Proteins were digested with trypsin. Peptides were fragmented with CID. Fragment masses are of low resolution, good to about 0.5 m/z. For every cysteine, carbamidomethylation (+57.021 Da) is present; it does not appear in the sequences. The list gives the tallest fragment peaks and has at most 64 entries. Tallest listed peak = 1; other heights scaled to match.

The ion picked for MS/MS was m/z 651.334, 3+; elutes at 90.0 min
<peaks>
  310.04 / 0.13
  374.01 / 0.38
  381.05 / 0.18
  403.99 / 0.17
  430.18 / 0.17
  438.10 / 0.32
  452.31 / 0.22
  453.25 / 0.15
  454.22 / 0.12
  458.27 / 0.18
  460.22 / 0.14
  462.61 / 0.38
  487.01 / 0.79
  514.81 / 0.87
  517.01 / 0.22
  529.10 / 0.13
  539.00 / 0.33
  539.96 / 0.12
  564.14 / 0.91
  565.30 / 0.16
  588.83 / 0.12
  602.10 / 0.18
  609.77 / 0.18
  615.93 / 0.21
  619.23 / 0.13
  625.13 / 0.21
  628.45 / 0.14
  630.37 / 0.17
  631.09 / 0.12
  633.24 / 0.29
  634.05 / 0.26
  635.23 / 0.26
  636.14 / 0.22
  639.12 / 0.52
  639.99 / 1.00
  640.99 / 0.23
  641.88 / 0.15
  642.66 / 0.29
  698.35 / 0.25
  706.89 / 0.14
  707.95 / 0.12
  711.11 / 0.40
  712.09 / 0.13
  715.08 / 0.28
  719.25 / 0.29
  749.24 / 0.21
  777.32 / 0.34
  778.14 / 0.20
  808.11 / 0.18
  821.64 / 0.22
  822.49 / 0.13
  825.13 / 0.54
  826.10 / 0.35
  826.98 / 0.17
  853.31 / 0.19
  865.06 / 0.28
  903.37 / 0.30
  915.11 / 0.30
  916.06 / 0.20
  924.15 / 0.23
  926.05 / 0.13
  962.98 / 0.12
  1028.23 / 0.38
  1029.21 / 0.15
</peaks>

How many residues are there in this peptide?
Its length is 18 residues.

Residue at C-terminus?
Lysine, written K.

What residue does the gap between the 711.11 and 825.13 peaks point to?
Peak-to-peak difference 114.02; matches asparagine (N), residue mass 114.04.

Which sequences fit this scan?
1. TEEELIEAIVNATTGAYK (very strong, 99%)

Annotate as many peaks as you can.
310.04 is y2, 381.05 is y3, 438.10 is y4, 539.00 is y5, 639.99 is y6, 711.11 is y7, 825.13 is y8, 924.15 is y9, 462.61 is y9²⁺, 619.23 is y12²⁺, 926.05 is y17²⁺, 602.10 is b5, 715.08 is b6, 915.11 is b8, 1028.23 is b9, 514.81 is b9²⁺, 564.14 is b10²⁺, 821.64 is b16²⁺, 903.37 is b17²⁺, 808.11 is y8-NH3, 777.32 is b15-H2O²⁺, 539.96 is y5 13C, 640.99 is y6 13C, 712.09 is y7 13C, 826.10 is y8 13C, 916.06 is b8 13C, 1029.21 is b9 13C

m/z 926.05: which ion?
The ion at m/z 926.05 is y17²⁺, corresponding to the last 17 residues (EEELIEAIVNATTGAYK), charge 2+.

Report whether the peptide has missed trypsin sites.
Missed sites: 0.